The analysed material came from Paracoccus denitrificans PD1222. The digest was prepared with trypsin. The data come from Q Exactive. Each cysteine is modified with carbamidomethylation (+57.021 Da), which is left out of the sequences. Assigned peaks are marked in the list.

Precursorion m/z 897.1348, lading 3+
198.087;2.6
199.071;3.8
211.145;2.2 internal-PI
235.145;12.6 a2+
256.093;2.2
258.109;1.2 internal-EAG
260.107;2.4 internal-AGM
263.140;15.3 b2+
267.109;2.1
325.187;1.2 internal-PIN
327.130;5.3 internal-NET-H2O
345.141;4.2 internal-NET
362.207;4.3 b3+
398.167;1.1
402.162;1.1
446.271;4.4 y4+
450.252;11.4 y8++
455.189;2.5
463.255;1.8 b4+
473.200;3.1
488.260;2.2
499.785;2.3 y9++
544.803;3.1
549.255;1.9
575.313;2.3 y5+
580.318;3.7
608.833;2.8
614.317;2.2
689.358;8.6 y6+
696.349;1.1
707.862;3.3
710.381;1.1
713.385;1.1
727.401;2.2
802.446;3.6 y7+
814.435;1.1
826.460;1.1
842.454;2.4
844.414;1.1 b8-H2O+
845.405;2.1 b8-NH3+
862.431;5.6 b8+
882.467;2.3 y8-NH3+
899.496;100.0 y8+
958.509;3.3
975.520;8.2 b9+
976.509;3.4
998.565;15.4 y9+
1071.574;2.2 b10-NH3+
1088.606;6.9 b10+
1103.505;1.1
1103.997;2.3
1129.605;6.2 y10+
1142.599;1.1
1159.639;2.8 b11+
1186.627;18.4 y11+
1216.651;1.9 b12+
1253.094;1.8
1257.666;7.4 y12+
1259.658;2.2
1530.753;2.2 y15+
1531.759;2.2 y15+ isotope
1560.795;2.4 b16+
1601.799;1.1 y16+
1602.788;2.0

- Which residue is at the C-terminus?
  R, arginine.

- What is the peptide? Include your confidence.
  1. YVVTGDNLLIAGSEAGMVPINETAVR, firm

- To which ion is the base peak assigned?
  At m/z 899.496 the ion is y8+, which denotes the last 8 residues (PINETAVR), charge 1+.

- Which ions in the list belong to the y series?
  y4, y5, y6, y7, y8, y9, y10, y11, y12, y15 and y16.

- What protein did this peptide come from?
  Glutamate synthase [NADPH] large chain (Pden_0488, A1AZA6), residues 391 to 416.

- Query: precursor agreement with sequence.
  Against the calculated m/z of 897.1337, the error is +1.2 ppm.